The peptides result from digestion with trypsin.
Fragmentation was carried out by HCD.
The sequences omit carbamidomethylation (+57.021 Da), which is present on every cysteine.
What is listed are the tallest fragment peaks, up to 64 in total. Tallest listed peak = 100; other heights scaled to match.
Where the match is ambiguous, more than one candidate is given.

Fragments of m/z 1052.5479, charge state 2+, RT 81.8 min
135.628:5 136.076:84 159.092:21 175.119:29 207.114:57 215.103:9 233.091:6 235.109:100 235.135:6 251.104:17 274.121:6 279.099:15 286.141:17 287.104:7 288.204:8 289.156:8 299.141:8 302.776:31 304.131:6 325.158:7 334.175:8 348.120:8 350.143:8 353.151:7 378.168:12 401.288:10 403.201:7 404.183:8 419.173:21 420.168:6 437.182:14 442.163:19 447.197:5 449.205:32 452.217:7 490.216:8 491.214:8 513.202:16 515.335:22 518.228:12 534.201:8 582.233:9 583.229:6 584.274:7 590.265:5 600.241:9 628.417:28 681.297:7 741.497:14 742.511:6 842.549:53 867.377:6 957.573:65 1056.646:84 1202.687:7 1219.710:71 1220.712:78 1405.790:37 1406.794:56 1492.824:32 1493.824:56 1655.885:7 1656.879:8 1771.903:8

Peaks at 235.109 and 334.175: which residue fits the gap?
The residue matching the gap of 99.066 is valine (V), residue mass 99.068.

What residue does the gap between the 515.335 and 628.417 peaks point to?
For a gap of 113.082, the match is leucine or isoleucine (L/I), with residue mass 113.084.

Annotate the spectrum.
mz,ion
136.076,Y immonium
159.092,W immonium
175.119,y1
207.114,a2
215.103,internal VD
233.091,internal YS-H2O
235.109,b2
251.104,internal YS
274.121,internal SW
279.099,internal DY
286.141,internal AVD
288.204,y2
334.175,b3
378.168,internal VDY
401.288,y3
419.173,internal YSW-H2O
437.182,internal YSW
449.205,b4
515.335,y4
628.417,y5
681.297,b6-H2O
741.497,y6
842.549,y7
867.377,b7-H2O
957.573,y8
1056.646,y9
1202.687,y10-NH3
1219.710,y10
1220.712,y10 isotope
1405.790,y11
1406.794,y11 isotope
1492.824,y12
1493.824,y12 isotope
1655.885,y13
1656.879,y13 isotope

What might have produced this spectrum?
YAVDYSWYVDTILNLIR (prob. 99%)